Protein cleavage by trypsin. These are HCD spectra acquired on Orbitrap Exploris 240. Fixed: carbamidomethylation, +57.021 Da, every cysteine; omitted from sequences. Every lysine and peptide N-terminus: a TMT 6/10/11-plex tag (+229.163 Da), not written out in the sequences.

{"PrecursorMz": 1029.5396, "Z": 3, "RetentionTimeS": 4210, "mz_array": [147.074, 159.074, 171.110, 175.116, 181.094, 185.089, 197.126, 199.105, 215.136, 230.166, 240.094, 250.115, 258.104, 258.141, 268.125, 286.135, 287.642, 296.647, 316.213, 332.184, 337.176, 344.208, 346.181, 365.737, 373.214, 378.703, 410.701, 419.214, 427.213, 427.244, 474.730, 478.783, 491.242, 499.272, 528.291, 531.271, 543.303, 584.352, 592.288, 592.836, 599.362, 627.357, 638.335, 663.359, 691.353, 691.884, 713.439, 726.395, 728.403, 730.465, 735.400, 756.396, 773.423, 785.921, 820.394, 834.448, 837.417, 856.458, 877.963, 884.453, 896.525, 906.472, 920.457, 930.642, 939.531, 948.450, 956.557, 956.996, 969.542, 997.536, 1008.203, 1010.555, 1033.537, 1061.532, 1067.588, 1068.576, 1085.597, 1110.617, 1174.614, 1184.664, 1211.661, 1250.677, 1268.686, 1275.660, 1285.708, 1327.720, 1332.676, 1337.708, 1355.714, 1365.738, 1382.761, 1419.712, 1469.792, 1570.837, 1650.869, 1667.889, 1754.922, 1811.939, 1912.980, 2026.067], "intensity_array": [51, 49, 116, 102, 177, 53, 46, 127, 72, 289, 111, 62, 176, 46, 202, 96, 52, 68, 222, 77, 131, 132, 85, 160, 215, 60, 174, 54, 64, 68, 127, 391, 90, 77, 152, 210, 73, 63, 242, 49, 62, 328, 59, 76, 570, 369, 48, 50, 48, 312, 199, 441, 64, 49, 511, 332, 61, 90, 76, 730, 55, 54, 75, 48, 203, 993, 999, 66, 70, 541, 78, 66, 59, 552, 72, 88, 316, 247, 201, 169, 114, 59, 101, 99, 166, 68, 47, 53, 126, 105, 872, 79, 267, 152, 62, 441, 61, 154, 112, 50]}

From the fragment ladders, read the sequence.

From precursor m/z 1029.5396 and charge 3+, the neutral mass comes to 3085.597 Da.

For the y series, read from the C-terminus and start from water plus a proton (19.018):
y1 175.116: +156.098 = R
y3 373.214: +198.098 = a gap that fits P + T (order open)
y4 730.465: +357.251 = K(+229.16)
y6 956.557: +226.092 = a gap that fits E + P (order open)
y7 1085.597: +129.040 = E
y8 1184.664: +99.067 = V
y9 1285.708: +101.044 = T
y10 1382.761: +97.053 = P
y11 1469.792: +87.031 = S
y12 1570.837: +101.045 = T
y13 1667.889: +97.052 = P
y14 1754.922: +87.033 = S
y15 1811.939: +57.017 = G
y16 1912.980: +101.041 = T
y17 2026.067: +113.087 = L/I
Subtracting the last y ion from MH+: 1060.54 = a stretch that the mass alone does not identify

The b series goes from the N-terminus, and its starting value is a proton (1.007):
b1 344.208: +343.201 = N with the terminal +229.16
b2 491.242: +147.034 = M(+15.99)
b3 592.288: +101.046 = T
b4 691.353: +99.065 = V
b5 820.394: +129.041 = E
b6 948.450: +128.056 = Q
b7 1061.532: +113.082 = L/I
b8 1174.614: +113.082 = L/I
b9 1275.660: +101.046 = T
b10 1332.676: +57.016 = G
b11 1419.712: +87.036 = S

Combined: NM[+15.9949]TVEQLLTGSPTSPTVE[226.092]K[198.098]R. These steps give only the mass of each gap. L = Leu or Ile.

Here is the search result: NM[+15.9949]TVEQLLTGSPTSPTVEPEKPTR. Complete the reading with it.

- PE: calculated 226.095, observed 226.092
- PT: calculated 198.100, observed 198.098
Calculated mass 3085.637 Da; observed 3085.597 Da.

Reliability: confident, 99%
Fragment annotation:
956.557,y(6)
948.450,b(6)
1382.761,y(10)
884.453,b(6)-64
691.353,b(4)
1061.532,b(7)
997.536,b(7)-64
820.394,b(5)
756.396,b(5)-64
1667.889,y(13)
478.783,y(6)(2+)
691.884,y(10)(2+)
834.448,y(13)(2+)
627.357,b(4)-64
1085.597,y(7)
730.465,y(4)
230.166,tag ion
1469.792,y(11)
1110.617,b(8)-64
592.288,b(3)
316.213,a(1)
373.214,y(3)
939.531,y(6)-17
268.125,int. SPT-18
1174.614,b(8)
735.400,y(11)(2+)
181.094,int. PT-18
258.104,int. EQ
1184.664,y(8)
1285.708,y(9)
365.737,y(4)(2+)
1811.939,y(15)
528.291,b(3)-64
1570.837,y(12)
344.208,b(1)
199.105,int. PT
1355.714,b(11)-64
171.110,int. PT-28
1211.661,b(9)-64
1912.980,y(16)
240.094,int. EQ-18
1365.738,y(10)-17
175.116,y(1)
1268.686,y(9)-17
1275.660,b(9)
286.135,int. SPT
491.242,b(2)
1068.576,y(7)-17
1419.712,b(11)
1008.203,parent-64(3+)
663.359,a(4)
877.963,y(14)(2+)
920.457,a(6)
543.303,y(7)(2+)
215.136,int. LT
1067.588,y(7)-18
427.244,b(2)-64
956.996,y(16)(2+)
427.213,int. PTVE
584.352,int. PEK
1650.869,y(13)-17
1754.922,y(14)
1033.537,a(7)
906.472,y(15)(2+)
185.089,int. SP
726.395,y(11)-18(2+)
2026.067,y(17)
159.074,int. TG
785.921,y(12)(2+)
592.836,y(8)(2+)
713.439,y(4)-17
1332.676,b(10)
197.126,int. LT-18